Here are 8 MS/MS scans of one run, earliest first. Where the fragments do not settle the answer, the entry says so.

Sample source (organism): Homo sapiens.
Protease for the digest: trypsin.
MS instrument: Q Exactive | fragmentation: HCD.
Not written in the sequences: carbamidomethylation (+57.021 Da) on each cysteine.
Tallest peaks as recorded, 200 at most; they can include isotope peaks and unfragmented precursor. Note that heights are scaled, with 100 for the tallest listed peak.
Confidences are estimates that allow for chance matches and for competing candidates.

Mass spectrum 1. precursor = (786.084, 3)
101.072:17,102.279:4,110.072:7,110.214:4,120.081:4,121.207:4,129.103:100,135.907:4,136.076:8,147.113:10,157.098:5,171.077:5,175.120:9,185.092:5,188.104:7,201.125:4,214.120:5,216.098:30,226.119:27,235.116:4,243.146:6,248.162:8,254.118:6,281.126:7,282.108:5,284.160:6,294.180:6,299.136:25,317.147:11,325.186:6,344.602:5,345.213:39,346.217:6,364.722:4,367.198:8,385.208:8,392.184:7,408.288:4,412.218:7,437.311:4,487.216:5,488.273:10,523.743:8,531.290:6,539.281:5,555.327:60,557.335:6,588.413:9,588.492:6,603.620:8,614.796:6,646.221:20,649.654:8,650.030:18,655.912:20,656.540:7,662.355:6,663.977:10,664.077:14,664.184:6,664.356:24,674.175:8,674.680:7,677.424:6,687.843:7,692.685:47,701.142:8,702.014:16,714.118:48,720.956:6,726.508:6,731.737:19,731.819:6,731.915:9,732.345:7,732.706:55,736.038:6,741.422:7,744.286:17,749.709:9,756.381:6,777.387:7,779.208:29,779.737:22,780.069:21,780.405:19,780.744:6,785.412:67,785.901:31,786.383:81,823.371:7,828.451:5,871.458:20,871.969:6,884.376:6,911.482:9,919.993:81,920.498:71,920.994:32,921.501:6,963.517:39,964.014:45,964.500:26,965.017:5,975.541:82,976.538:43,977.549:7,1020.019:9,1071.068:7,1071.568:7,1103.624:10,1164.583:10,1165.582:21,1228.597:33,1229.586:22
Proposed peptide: QSTISPSTSYSLKPHSVPPVSR isolated at M+1, 0.90
Monoisotopic mass: 2354.2230 Da
Bonds covered: 10 of 21
Measured neutral mass: 2355.230 Da (M+1 peak)
Fragment annotation: 101.07 = a1; 110.07 = imm H; 136.08 = imm Y; 175.12 = y1; 188.10 = a2; 216.10 = b2; 284.16 = int SVP; 294.18 = int VPP; 299.14 = b3-18; 317.15 = b3; 385.21 = int ISPS; 412.22 = b4-18; 488.27 = y9(2+); 555.33 = y5; 741.42 = y7; 779.74 = precursor-18(3+); 780.07 = precursor-18(3+) isotope; 780.41 = precursor-18(3+) 2nd isotope; 780.74 = precursor-18(3+) 3rd isotope; 871.46 = y16(2+); 911.48 = y17-17(2+); 919.99 = y17(2+); 920.50 = y17(2+) isotope; 920.99 = y17(2+) 2nd isotope; 921.50 = y17(2+) 3rd isotope; 963.52 = y18(2+); 964.01 = y18(2+) isotope; 975.54 = y9; 976.54 = y9 isotope; 977.55 = y9 2nd isotope; 1103.62 = y10

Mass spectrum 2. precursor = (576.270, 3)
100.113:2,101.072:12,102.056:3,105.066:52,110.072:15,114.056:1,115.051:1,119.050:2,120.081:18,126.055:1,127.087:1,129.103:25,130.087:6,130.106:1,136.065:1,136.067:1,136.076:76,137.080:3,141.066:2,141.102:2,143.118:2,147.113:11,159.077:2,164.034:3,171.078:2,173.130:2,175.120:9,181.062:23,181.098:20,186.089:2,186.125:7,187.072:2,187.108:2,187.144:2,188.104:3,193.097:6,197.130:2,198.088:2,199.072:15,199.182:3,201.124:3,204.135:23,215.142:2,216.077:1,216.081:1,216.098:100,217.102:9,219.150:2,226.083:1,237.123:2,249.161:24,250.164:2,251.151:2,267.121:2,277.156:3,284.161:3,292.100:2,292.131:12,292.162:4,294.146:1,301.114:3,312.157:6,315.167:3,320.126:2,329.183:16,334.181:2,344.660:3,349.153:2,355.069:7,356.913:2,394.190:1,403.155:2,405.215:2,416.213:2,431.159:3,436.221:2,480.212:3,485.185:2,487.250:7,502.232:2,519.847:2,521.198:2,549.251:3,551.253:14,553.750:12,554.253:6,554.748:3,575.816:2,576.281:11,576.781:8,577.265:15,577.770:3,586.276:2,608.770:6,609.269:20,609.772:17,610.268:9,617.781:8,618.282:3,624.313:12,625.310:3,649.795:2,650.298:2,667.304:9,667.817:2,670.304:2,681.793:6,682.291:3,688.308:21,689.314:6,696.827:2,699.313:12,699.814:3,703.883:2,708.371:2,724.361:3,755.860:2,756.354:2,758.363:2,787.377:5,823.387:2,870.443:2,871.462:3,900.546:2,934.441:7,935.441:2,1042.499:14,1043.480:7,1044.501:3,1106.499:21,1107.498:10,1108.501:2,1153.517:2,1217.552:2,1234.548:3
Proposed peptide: SQLYQGDFVHAM(ox)EGK isolated at M+1, 0.99
Monoisotopic mass: 1724.7828 Da
Bonds covered: 11 of 14
Measured neutral mass: 1725.788 Da (M+1 peak)
Fragment annotation: 101.07 = imm Q; 102.06 = imm E; 110.07 = imm H; 120.08 = imm F; 129.10 = y1-18; 130.09 = y1-17; 130.11 = y1-18 isotope; 136.08 = imm Y; 137.08 = imm Y isotope; 147.11 = y1; 159.08 = int EG-28; 186.09 = int QG; 186.13 = y2-18; 187.07 = int EG; 187.11 = y2-17; 188.10 = a2; 198.09 = b2-18; 199.07 = b2-17; 204.14 = y2; 216.10 = b2; 217.10 = b2 isotope; 249.16 = int LY-28; 250.16 = int LY-28 isotope; 267.12 = y5-18(2+); 277.16 = int LY; 292.13 = int YQ; 301.11 = int QGD; 312.16 = b3-17; 315.17 = y3-18; 320.13 = int GDF; 329.18 = b3; 344.66 = y6(2+); 349.15 = int YQG; 394.19 = y7(2+); 405.22 = int QLY; 416.21 = y4-64; 480.21 = y4; 485.19 = int HAM(ox)E; 487.25 = y5-64; 551.25 = y5; 553.75 = y10(2+); 554.25 = y10(2+) isotope; 608.77 = y11-18(2+); 609.27 = y11-17(2+); 609.77 = y11-17(2+) isotope; 610.27 = y11-17(2+) 2nd isotope; 617.78 = y11(2+); 618.28 = y11(2+) isotope; 624.31 = y6-64; 670.30 = y6-18; 688.31 = y6; 689.31 = y6 isotope; 699.31 = y12(2+); 699.81 = y12(2+) isotope; 755.86 = y13(2+); 787.38 = y7; 870.44 = y8-64; 934.44 = y8; 935.44 = y8 isotope; 1042.50 = y10-64; 1106.50 = y10; 1107.50 = y10 isotope; 1108.50 = y10 2nd isotope; 1234.55 = y11

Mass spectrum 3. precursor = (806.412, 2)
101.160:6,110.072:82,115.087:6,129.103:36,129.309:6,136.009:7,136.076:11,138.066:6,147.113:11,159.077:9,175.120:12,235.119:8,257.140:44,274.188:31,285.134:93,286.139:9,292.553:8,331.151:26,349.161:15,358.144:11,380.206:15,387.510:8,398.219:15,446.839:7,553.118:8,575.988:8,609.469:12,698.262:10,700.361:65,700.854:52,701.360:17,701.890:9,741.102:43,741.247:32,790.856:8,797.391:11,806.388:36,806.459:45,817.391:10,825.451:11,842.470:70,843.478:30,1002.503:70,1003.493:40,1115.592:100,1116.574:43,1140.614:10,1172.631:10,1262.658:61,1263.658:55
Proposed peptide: NPHFICPATIGEVR isolated at M+1, 0.99
Monoisotopic mass: 1609.8035 Da
Bonds covered: 7 of 13
Measured neutral mass: 1610.809 Da (M+1 peak)
Fragment annotation: 110.07 = imm H; 175.12 = y1; 235.12 = int PH; 257.14 = int HF-28; 274.19 = y2; 285.13 = int HF; 286.14 = int GEV; 331.15 = b3-18; 349.16 = b3; 398.22 = int HFI; 700.36 = y12(2+); 797.39 = precursor-17(2+); 825.45 = y8-17; 842.47 = y8; 843.48 = y8 isotope; 1002.50 = y9; 1115.59 = y10; 1262.66 = y11; 1263.66 = y11 isotope

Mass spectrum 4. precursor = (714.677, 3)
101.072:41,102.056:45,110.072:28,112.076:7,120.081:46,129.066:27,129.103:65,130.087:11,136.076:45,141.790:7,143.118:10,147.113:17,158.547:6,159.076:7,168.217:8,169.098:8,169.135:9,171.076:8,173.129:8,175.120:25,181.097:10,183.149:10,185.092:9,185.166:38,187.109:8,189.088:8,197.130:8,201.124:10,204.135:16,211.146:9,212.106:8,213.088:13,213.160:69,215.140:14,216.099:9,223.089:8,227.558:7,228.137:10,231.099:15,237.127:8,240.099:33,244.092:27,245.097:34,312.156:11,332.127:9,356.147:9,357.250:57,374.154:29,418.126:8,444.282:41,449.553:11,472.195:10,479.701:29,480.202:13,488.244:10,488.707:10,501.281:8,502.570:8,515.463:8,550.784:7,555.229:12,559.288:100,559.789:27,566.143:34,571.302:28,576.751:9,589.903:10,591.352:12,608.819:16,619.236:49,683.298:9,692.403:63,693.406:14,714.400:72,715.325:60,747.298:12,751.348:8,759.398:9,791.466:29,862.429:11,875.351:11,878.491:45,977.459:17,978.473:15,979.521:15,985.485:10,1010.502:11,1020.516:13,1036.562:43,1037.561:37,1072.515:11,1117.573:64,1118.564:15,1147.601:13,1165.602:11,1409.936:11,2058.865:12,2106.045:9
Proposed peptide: M(ox)PSGTEQQTEGTSVTFSPLK isolated at M+1, 0.99
Monoisotopic mass: 2139.9994 Da
Bonds covered: 14 of 19
Measured neutral mass: 2141.009 Da (M+1 peak)
Fragment annotation: 101.07 = imm Q; 102.06 = imm E; 120.08 = imm F; 129.10 = y1-18; 130.09 = y1-17; 147.11 = y1; 181.10 = b2-64; 245.10 = b2; 332.13 = b3; 357.25 = y3; 444.28 = y4; 472.20 = b5-18; 591.35 = y5; 619.24 = b6; 683.30 = b7-64; 692.40 = y6; 693.41 = y6 isotope; 747.30 = b7; 791.47 = y7; 875.35 = b8; 878.49 = y8; 1036.56 = y10; 1037.56 = y10 isotope; 1147.60 = y11-18; 1165.60 = y11

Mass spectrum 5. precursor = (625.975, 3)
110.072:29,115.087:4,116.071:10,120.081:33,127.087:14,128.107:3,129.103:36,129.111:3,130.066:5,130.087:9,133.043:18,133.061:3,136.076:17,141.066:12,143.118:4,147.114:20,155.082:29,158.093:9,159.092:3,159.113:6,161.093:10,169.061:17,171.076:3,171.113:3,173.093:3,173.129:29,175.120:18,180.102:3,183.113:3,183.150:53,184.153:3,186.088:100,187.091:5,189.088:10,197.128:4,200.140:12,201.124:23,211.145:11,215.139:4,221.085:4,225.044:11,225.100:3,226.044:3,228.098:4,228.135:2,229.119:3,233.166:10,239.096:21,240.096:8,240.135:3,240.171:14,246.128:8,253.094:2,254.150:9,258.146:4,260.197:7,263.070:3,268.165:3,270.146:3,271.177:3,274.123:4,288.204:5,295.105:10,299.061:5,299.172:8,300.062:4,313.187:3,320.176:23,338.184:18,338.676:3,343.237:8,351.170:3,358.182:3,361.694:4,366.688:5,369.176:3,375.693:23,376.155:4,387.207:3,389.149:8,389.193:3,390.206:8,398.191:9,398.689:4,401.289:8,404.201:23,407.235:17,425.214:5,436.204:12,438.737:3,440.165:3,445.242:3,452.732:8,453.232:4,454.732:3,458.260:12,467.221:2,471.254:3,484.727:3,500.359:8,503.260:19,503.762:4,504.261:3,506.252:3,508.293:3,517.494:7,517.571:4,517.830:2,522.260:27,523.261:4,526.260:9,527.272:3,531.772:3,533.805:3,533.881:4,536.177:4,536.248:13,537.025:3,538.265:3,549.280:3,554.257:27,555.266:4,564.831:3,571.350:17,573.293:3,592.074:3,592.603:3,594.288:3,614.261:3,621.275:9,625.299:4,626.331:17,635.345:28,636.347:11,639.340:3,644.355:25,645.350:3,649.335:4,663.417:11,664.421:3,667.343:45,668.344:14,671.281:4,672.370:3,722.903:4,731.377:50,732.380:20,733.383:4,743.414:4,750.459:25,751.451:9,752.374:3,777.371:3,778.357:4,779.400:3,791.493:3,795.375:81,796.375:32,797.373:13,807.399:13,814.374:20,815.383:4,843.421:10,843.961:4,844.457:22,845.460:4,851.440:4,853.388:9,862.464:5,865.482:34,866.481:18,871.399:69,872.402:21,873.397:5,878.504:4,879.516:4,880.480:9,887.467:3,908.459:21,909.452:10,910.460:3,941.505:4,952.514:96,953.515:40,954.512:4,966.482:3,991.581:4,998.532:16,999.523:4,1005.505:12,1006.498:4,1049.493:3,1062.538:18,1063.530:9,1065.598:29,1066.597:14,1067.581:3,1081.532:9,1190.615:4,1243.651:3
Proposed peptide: LHSELMCPICLDM(ox)LK, 0.90
Monoisotopic mass: 1874.8763 Da
Bonds covered: 9 of 14
Measured neutral mass: 1874.903 Da
Fragment annotation: 110.07 = imm H; 129.10 = y1-18; 130.09 = y1-17; 133.04 = imm C(cam); 147.11 = y1; 260.20 = y2; 320.18 = b3-18; 338.18 = b3; 343.24 = y3-64; 376.16 = int LDM(ox); 387.21 = int ICL; 389.15 = int CLD; 390.21 = y3-17; 398.19 = y6(2+); 407.24 = y3; 454.73 = y7(2+); 458.26 = y4-64; 503.26 = y8(2+); 503.76 = y8(2+) isotope; 504.26 = y8(2+) 2nd isotope; 522.26 = y4; 523.26 = y4 isotope; 571.35 = y5-64; 621.28 = b10(2+); 635.35 = y5; 636.35 = y5 isotope; 731.38 = y6-64; 732.38 = y6-64 isotope; 733.38 = y6-64 2nd isotope; 777.37 = y6-18; 795.38 = y6; 796.38 = y6 isotope; 797.37 = y6 2nd isotope; 844.46 = y7-64; 845.46 = y7-64 isotope; 908.46 = y7; 1005.51 = y8

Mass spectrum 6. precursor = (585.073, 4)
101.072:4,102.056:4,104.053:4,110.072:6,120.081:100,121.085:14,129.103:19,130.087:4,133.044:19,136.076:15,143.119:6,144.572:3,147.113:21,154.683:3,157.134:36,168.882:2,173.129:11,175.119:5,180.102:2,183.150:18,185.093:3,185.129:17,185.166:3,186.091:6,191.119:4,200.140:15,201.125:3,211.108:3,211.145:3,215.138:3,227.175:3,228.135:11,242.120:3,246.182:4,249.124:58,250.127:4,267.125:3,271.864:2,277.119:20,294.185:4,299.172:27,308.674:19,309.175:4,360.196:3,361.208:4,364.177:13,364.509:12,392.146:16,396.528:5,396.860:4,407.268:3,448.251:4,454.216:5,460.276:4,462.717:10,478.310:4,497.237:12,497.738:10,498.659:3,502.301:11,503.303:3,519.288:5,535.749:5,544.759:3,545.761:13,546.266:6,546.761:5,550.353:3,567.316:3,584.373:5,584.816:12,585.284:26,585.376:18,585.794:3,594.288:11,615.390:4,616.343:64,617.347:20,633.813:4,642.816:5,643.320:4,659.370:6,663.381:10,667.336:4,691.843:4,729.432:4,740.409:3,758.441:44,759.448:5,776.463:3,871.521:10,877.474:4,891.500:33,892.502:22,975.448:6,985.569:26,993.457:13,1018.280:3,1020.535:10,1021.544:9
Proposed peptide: SPSDPSHVSVPPPPLLLPAATTR isolated at M+1, 0.99
Monoisotopic mass: 2335.2536 Da
Bonds covered: 11 of 22
Measured neutral mass: 2336.263 Da (M+1 peak)
Fragment annotation: 110.07 = imm H; 175.12 = y1; 180.10 = y3-18(2+); 185.09 = b2; 308.67 = y6(2+); 309.18 = y6(2+) isotope; 448.25 = y4; 478.31 = y9(2+); 497.24 = b10(2+); 497.74 = b10(2+) isotope; 502.30 = int PPPPL; 503.30 = int PPPPL isotope; 519.29 = y5; 545.76 = b11(2+); 546.27 = b11(2+) isotope; 594.29 = b12(2+); 615.39 = int PPPPLL; 616.34 = y6; 617.35 = y6 isotope; 633.81 = b13-18(2+); 642.82 = b13(2+); 643.32 = b13(2+) isotope; 729.43 = y7; 975.45 = b10-18; 993.46 = b10

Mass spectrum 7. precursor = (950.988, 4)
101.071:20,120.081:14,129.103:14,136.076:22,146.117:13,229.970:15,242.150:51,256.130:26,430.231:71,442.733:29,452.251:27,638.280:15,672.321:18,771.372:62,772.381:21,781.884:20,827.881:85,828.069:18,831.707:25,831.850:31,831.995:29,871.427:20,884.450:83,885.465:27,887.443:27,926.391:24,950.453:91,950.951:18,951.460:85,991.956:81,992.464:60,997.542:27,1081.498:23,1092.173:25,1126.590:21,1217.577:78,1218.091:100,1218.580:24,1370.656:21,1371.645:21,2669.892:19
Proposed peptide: FQHTSAVILQLQPASPVPQQCVPDDWKEVAPGEK isolated at M+1, 0.45; FQHTSAVILQ(deam)LQPASPVPQQCVPDDWKEVAPGEK, 0.10; other, 0.45
A deamidated peptide is hard to tell from a heavier isotope of the unmodified one.
Measured neutral mass: 3799.923 Da (M+1 peak)
Fragment annotation (top candidate): 101.07 = imm Q; 120.08 = imm F; 129.10 = y1-18; 242.15 = int LQ; 256.13 = int PAS; 430.23 = y4; 442.73 = b8(2+); 452.25 = int PASPV; 672.32 = b6; 771.37 = b7; 772.38 = b7 isotope; 884.45 = b8; 991.96 = y17(2+); 992.46 = y17(2+) isotope; 997.54 = b9; 1081.50 = y19-17(2+); 1217.58 = y22(2+); 1370.66 = y12

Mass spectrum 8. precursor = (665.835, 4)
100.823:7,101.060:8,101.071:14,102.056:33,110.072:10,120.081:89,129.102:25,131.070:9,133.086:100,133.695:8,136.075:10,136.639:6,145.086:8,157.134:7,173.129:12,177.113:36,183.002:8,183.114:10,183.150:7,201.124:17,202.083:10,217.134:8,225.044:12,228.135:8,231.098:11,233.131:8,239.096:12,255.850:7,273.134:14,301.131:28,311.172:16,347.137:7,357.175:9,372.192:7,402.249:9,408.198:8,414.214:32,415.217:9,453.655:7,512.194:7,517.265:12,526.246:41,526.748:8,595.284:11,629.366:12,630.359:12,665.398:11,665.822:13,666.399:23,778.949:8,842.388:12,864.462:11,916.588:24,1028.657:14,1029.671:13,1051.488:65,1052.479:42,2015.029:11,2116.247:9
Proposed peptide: VTQPTGEEPALSNLGLPFSSFDHSK isolated at M+2, 0.60; other, 0.40
Measured neutral mass: 2659.311 Da (M+2 peak)
Fragment annotation: 101.07 = imm Q; 102.06 = imm E; 110.07 = imm H; 120.08 = imm F; 129.10 = y1-18; 173.13 = a2; 183.11 = b2-18; 201.12 = b2; 311.17 = b3-18; 526.25 = y9(2+); 526.75 = y9(2+) isotope; 842.39 = b8; 1051.49 = y9